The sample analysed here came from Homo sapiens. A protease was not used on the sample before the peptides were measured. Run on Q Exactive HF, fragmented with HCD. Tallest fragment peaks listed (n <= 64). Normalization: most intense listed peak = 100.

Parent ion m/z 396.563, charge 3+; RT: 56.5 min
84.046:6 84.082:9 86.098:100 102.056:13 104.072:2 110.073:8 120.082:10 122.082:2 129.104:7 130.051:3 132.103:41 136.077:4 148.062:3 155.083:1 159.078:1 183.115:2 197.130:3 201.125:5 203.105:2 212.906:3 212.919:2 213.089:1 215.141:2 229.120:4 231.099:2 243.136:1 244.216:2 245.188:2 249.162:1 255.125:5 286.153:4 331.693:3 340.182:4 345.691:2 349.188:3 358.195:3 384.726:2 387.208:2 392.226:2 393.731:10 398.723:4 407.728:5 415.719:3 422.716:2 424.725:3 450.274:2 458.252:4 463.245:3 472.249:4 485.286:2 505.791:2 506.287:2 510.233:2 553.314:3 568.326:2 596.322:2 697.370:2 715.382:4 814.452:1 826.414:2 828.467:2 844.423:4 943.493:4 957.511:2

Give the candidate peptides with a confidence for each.
- REKATEVELL | 98%

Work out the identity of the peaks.
86.098: Imm-L/I, 132.103: y1, 102.056: Imm-E, 84.082: Imm-K-NH3, 84.046: Imm-E-H2O, 201.125: int(EV-CO), 407.728: b7++, 943.493: b8, 286.153: b2, 398.723: b7-H2O++, 229.120: int(EV), 472.249: b8++, 715.382: b6, 349.188: b6-H2O++, 358.195: b6++, 463.245: b8-H2O++, 231.099: int(TE), 697.370: b6-H2O, 485.286: b4, 215.141: int(EL-CO), 245.188: y2, 568.326: b5-H2O, 203.105: int(TE-CO), 814.452: b7, 213.089: int(TE-H2O), 243.136: int(EL)

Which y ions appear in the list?
y1 and y2.

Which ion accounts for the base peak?
The ion at m/z 86.098 is Imm-L/I, corresponding to the immonium ion of leucine or isoleucine.

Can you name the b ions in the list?
b2, b4, b6, b7 and b8.